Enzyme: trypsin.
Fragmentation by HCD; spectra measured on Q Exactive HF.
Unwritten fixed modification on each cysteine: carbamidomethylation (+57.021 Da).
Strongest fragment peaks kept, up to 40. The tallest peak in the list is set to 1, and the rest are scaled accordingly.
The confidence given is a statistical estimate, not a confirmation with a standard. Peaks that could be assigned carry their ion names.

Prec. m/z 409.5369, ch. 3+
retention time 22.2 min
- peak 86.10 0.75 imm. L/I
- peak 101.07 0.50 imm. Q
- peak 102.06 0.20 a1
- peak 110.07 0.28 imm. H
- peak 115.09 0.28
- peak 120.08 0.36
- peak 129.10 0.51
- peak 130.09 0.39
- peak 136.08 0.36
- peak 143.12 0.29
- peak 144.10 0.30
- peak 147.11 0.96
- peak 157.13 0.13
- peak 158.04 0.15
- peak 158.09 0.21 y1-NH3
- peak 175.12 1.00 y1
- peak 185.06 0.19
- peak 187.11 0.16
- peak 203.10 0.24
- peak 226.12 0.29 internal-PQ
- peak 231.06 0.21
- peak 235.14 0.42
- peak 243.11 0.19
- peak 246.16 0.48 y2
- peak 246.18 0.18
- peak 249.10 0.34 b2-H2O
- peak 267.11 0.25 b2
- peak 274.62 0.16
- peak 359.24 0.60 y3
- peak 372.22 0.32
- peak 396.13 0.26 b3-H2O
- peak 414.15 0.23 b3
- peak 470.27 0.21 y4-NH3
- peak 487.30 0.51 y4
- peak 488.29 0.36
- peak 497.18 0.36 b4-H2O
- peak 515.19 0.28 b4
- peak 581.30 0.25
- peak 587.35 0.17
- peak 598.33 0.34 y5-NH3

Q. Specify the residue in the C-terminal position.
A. Arginine, R.

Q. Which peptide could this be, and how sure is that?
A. EHM(ox)TPQQLAR
Confidence: very high, 99%
Competing matches: none close